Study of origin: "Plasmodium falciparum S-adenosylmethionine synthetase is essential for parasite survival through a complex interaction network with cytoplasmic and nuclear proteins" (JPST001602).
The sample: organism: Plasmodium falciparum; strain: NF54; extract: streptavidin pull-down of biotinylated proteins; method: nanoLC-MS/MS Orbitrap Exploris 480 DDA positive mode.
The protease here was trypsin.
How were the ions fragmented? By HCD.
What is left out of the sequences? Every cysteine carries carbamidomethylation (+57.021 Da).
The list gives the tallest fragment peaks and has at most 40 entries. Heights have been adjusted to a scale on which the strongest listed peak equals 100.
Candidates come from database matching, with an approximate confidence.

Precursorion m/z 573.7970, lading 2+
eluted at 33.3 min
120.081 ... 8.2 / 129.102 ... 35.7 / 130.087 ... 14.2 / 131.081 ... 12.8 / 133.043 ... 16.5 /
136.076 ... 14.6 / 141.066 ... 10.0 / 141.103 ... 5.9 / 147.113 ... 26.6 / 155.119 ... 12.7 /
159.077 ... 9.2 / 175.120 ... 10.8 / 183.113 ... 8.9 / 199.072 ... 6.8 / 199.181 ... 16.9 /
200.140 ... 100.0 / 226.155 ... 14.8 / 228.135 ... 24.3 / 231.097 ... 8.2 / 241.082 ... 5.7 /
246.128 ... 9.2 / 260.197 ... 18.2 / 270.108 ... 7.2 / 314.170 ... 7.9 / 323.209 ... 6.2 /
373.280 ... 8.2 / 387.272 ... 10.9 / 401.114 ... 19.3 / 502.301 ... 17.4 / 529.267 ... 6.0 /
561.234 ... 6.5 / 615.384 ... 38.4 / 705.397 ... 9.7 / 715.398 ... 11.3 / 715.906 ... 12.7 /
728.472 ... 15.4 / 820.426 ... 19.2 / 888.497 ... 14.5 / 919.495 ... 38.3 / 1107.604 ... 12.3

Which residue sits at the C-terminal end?
Arginine (R)

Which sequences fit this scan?
EECILDVIR
Reliability: 0.99
Alternative assignments: none found

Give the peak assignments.
175.12	y1
387.27	y3
502.30	y4
615.38	y5
728.47	y6
888.50	y7
241.08	b2-H2O
401.11	b3-H2O
231.10	a2
133.04	imm(C(cam))

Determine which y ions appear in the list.
y1, y3, y4, y5, y6 and y7.

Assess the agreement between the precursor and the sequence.
Error in ppm: +3.8 (calculated m/z 573.7948).

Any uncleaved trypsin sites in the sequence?
There are none.

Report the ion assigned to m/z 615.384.
The peak at m/z 615.384 is y5: the last 5 residues (LDVIR), charge 1+.